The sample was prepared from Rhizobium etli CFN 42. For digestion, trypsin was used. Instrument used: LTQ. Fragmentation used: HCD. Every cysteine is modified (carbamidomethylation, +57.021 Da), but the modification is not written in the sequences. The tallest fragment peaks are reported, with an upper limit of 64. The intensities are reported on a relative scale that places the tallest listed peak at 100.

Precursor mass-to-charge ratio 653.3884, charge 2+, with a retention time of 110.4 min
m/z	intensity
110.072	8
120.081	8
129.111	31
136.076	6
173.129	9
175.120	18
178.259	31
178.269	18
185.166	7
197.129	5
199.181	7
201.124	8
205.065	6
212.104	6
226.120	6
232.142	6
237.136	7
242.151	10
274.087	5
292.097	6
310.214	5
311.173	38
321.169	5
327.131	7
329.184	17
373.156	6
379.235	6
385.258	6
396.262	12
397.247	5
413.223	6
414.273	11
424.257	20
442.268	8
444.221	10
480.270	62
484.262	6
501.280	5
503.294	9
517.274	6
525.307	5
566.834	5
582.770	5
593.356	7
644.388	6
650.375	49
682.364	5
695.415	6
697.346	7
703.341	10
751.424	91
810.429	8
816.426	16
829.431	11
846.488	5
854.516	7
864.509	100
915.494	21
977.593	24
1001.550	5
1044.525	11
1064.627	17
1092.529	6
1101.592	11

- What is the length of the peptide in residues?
  Residue count: 13.

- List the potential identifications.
  AGLSILTGIPHAR
Probability: 99%

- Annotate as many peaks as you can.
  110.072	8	imm H
120.081	8	none
129.111	31	none
136.076	6	none
173.129	9	int. LS-CO
175.120	18	y1
178.259	31	none
178.269	18	none
185.166	7	none
197.129	5	none
199.181	7	none
201.124	8	int. LS
205.065	6	none
212.104	6	none
226.120	6	none
232.142	6	none
237.136	7	none
242.151	10	b3
274.087	5	none
292.097	6	none
310.214	5	none
311.173	38	b4-H2O
321.169	5	none
327.131	7	none
329.184	17	b4
373.156	6	none
379.235	6	none
385.258	6	none
396.262	12	none
397.247	5	none
413.223	6	none
414.273	11	a5
424.257	20	b5-H2O
442.268	8	b5
444.221	10	none
480.270	62	y4
484.262	6	none
501.280	5	none
503.294	9	none
517.274	6	none
525.307	5	none
566.834	5	none
582.770	5	none
593.356	7	y5
644.388	6	precursor-H2O^2
650.375	49	y6
682.364	5	none
695.415	6	b8-H2O
697.346	7	none
703.341	10	none
751.424	91	y7
810.429	8	none
816.426	16	none
829.431	11	none
846.488	5	none
854.516	7	none
864.509	100	y8
915.494	21	none
977.593	24	y9
1001.550	5	none
1044.525	11	none
1064.627	17	y10
1092.529	6	none
1101.592	11	none

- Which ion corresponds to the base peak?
  The peak at m/z 864.509 is assigned to y8, which represents the last 8 residues (LTGIPHAR), charge 1+.

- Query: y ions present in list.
  y1, y4, y5, y6, y7, y8, y9 and y10.

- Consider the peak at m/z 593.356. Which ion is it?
  m/z 593.356 corresponds to y5, i.e. the last 5 residues (IPHAR), charge 1+.